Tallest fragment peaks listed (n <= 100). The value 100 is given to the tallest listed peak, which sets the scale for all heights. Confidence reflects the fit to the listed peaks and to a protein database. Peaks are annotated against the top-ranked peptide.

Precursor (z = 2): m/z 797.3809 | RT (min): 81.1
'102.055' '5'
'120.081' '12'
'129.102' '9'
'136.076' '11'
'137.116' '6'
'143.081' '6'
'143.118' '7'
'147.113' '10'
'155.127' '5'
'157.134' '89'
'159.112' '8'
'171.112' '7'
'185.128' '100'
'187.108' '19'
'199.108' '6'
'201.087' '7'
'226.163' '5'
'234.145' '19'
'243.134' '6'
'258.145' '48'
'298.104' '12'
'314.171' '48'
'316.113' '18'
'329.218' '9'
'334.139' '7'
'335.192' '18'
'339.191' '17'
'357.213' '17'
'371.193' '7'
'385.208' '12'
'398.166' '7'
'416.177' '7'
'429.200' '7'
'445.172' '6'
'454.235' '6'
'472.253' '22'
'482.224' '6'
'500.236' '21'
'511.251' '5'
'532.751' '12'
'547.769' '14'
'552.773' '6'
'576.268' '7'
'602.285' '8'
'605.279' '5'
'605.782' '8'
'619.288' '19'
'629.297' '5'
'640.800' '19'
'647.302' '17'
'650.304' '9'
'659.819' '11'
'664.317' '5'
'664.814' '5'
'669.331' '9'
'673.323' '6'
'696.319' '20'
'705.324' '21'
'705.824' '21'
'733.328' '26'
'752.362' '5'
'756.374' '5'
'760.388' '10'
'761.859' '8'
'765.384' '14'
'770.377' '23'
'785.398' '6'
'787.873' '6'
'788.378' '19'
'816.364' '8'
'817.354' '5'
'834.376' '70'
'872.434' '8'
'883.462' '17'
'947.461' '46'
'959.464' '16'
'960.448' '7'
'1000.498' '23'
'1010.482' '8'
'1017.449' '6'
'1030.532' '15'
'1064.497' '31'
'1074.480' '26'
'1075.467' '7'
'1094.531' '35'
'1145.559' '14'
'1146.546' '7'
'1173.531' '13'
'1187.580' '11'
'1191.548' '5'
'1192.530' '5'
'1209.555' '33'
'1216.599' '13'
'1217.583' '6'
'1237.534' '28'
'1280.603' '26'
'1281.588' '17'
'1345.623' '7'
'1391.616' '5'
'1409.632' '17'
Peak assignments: 147.113 (y1) | 234.145 (y2) | 335.192 (y3) | 472.253 (y4) | 619.288 (y5) | 733.328 (y6) | 834.376 (y7) | 947.461 (y8) | 1094.531 (y9) | 547.769 (y9++) | 1209.555 (y10) | 605.279 (y10++) | 1280.603 (y11) | 640.800 (y11++) | 1409.632 (y12) | 705.324 (y12++) | 761.859 (y13++) | 185.128 (b2) | 314.171 (b3) | 385.208 (b4) | 500.236 (b5) | 647.302 (b6) | 760.388 (b7) | 129.102 (y1-H2O) | 669.331 (y6-CH4SO) | 770.377 (y7-CH4SO) | 816.364 (y7-H2O) | 817.354 (y7-NH3) | 883.462 (y8-CH4SO) | 1030.532 (y9-CH4SO) | 1145.559 (y10-CH4SO) | 1191.548 (y10-H2O) | 1192.530 (y10-NH3) | 1216.599 (y11-CH4SO) | 1391.616 (y12-H2O) | 673.323 (y12-CH4SO++) | 696.319 (y12-H2O++) | 482.224 (b5-H2O) | 629.297 (b6-H2O) | 157.134 (a2) | 357.213 (a4) | 765.384 (precursor-CH4SO++) | 788.378 (precursor-H2O++) | 201.087 (int. EA) | 243.134 (int. LE) | 298.104 (int. EAD-H2O) | 316.113 (int. EAD) | 334.139 (int. ADF) | 429.200 (int. LEAD) | 102.055 (immonium E) | 120.081 (immonium F) | 705.824 (y12++ 13C)
Putative IDs:
#1 ALEADFLTNM[Oxidation]HTSK 0.99
Backbone bonds with an ion: 13 of 13 | Organism: Homo sapiens | Measured neutral mass: 1592.747 Da | Order not shown by the fragments: none

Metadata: The sample comes from Homo sapiens. Protease for the digest: trypsin. Peptides were fragmented with HCD.